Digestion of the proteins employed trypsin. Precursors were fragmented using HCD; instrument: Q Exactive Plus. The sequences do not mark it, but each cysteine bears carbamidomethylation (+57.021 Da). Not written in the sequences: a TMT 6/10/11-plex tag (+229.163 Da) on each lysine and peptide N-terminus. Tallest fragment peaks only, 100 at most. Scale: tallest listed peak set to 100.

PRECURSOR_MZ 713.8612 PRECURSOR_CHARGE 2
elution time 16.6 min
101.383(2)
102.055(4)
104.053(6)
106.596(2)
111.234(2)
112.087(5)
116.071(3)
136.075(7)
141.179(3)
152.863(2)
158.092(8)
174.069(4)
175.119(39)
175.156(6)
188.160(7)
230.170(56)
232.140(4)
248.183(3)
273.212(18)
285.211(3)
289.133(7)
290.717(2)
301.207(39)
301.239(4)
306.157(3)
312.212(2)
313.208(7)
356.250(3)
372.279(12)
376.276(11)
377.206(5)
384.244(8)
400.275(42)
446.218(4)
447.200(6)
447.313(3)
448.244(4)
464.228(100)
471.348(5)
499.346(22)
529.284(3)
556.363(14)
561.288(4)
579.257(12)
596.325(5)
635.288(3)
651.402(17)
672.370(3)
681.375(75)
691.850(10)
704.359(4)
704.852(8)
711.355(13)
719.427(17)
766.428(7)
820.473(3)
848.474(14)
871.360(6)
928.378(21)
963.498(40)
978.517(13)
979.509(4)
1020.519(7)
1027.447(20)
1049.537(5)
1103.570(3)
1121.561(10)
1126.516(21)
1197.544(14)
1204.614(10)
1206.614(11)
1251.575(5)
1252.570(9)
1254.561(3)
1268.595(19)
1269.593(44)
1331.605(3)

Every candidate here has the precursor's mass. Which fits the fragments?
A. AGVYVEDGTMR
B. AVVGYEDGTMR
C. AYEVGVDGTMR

The answer is B, AVVGYEDGTMR.

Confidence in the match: very high, 99%
Ion assignments: 464.228 [y4], 230.170 [intact tag], 400.275 [b2], 963.498 [b7], 175.119 [y1], 301.207 [b1], 499.346 [b3], 1126.516 [y10], 928.378 [y8], 1027.447 [y9], 273.212 [a1], 719.427 [b5], 848.474 [b6], 556.363 [b4], 579.257 [y5], 372.279 [a2], 1121.561 [b9], 158.092 [y1-17], 704.852 [p-18^2], 1020.519 [b8], 136.075 [immonium Y], 289.133 [y2-17], 104.053 [immonium M], 447.200 [y4-17], 871.360 [y7], 471.348 [a3], 112.087 [immonium R-17], 446.218 [y4-18], 102.055 [immonium E], 306.157 [y2], 820.473 [a6]